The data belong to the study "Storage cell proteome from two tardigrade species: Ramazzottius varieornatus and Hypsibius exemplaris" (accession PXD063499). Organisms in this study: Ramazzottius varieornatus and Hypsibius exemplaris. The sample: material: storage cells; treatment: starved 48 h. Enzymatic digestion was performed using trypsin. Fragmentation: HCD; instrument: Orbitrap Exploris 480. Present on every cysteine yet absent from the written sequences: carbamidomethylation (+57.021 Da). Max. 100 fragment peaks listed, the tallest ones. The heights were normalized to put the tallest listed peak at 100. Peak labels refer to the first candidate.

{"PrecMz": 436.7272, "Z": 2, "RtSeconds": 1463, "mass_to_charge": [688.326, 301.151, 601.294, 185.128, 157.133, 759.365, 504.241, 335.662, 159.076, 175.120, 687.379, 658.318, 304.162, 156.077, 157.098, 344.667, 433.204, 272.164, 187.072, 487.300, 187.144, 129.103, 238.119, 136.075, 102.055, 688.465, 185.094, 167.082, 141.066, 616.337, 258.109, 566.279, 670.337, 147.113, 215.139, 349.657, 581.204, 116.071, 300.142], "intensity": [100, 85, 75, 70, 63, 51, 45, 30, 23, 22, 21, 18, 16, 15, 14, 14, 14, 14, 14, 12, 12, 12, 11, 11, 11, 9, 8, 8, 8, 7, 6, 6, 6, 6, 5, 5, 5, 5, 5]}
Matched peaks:
immonium E: 102.055
internal-AS-H2O: 141.066
internal-SP-CO: 157.098
a2: 157.133
internal-AS: 159.076
internal-SP-H2O: 167.082
y1: 175.120
internal-SP: 185.094
b2: 185.128
b3: 272.164
y5 2+: 301.151
y2: 304.162
y6-H2O 2+: 335.662
y6 2+: 344.667
y3: 433.204
y4: 504.241
y5: 601.294
y6: 688.326
y7: 759.365
Assignment: LASPAEER
How sure: 0.99
Modifications: none | Chemical formula: C36H61N11O14 | Error: -0.1 ppm | Bonds covered: 7 of 7 | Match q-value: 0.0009 | Protein: Uncharacterized protein (RvY_13714-1, A0A1D1VR06) | Species: Ramazzottius varieornatus | Precursor neutral mass: 871.440 Da | Order not fixed by the main ion series: none